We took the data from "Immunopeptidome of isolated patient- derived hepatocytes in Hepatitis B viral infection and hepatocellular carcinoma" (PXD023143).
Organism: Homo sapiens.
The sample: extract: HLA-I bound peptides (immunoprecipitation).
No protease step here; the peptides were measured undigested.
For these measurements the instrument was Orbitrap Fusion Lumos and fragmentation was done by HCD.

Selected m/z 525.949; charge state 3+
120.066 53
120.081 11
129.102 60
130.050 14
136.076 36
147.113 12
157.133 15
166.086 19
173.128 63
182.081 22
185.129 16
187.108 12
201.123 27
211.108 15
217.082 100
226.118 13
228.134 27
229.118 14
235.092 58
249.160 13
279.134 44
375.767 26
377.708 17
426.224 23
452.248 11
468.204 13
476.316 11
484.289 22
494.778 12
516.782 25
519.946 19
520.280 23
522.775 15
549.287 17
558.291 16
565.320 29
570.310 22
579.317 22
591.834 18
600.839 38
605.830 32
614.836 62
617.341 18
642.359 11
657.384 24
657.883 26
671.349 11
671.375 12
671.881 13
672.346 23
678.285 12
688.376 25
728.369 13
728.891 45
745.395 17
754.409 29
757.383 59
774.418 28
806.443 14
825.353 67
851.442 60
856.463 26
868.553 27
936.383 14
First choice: IGDRQTGKTSIAIDT
Reliability: 99%
Modifications: none
Chemical formula: C65H114N20O25
Calculated mass: 1574.8264 Da
Bonds covered: 8 of 14
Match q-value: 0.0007
Source protein: ATP synthase F(1) complex subunit alpha, mitochondrial (ATP5F1A, P25705)
Position in protein: 211-225
Protein's organism: Homo sapiens
Ions assigned:
y_2-H2O	217.08
b_12++	614.84
y_2	235.09
y_1	120.07
b_14++	728.89
b_12-H2O++	605.83
b_8	856.46
p-H2O+++ isotope	520.28
b_11++	579.32
p-H2O+++	519.95
b_10++	522.78
b_13++ isotope	671.88
b_7	728.37
b_13++	671.38
b_6	671.35